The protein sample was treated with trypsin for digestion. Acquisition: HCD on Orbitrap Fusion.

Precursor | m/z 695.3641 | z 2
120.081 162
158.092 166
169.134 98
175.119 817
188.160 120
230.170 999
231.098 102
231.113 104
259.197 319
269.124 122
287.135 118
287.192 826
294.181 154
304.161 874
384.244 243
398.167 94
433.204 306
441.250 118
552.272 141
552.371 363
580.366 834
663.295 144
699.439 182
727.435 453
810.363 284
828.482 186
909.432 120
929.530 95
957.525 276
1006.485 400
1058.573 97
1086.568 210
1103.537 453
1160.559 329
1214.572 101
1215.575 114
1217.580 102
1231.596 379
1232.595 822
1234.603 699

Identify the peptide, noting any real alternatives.
[+229.1629]-GPPVFTEEER
Estimated probability: 99%

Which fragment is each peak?
| m/z | ion |
|---|---|
| 120.081 | Imm-F |
| 158.092 | y1-NH3 |
| 175.119 | y1 |
| 230.170 | cleaved tag |
| 231.098 | int TE |
| 259.197 | a1 |
| 287.135 | y2-NH3 |
| 287.192 | b1 |
| 294.181 | int PPV |
| 304.161 | y2 |
| 384.244 | b2 |
| 433.204 | y3 |
| 441.250 | int PPVF |
| 552.272 | y9 2+ |
| 552.371 | a4 |
| 580.366 | b4 |
| 663.295 | y5 |
| 699.439 | a5 |
| 727.435 | b5 |
| 810.363 | y6 |
| 828.482 | b6 |
| 909.432 | y7 |
| 929.530 | a7 |
| 957.525 | b7 |
| 1006.485 | y8 |
| 1058.573 | a8 |
| 1086.568 | b8 |
| 1103.537 | y9 |

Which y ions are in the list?
y1, y2, y3, y5, y6, y7, y8 and y9.

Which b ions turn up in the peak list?
b1, b2, b4, b5, b6, b7 and b8.

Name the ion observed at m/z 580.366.
The ion b4 accounts for m/z 580.366: the first 4 residues (GPPV), charge 1+.

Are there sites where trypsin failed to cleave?
Count: 0.